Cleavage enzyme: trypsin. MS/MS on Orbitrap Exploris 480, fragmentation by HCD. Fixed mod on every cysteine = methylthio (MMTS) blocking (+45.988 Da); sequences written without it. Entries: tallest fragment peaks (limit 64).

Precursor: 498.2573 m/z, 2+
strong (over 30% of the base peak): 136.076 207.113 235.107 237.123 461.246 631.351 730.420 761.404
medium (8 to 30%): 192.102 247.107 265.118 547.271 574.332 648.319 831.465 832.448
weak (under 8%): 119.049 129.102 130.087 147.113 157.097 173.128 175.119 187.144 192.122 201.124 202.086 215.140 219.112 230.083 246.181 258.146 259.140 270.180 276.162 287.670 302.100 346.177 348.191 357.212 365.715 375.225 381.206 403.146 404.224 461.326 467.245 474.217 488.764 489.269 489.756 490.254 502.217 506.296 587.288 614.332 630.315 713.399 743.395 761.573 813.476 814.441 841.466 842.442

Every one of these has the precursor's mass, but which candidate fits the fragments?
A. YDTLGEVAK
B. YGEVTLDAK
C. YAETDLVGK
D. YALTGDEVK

Best fit: D
Matched b and y ion counts: 2 for A, 2 for B, 5 for C and 11 for D.

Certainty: 99%
Marked peaks: 129.102 y1-H2O, 130.087 y1-NH3, 136.076 imm Y, 147.113 y1, 187.144 LT-CO internal, 207.113 a2, 215.140 LT internal, 235.107 b2, 246.181 y2, 302.100 GDE internal, 348.191 b3, 357.212 y3-H2O, 375.225 y3, 381.206 y7++, 403.146 TGDE internal, 490.254 y4, 547.271 y5, 630.315 y6-H2O, 648.319 y6, 743.395 y7-H2O, 761.404 y7, 832.448 y8
Looks chimeric with: YTVGLGQTR/2 at m/z 497.77, with 175.119 y1, 265.118 b2, 404.224 y3, 461.246 y4, 574.332 y5, 631.351 y6, 730.420 y7, 831.465 y8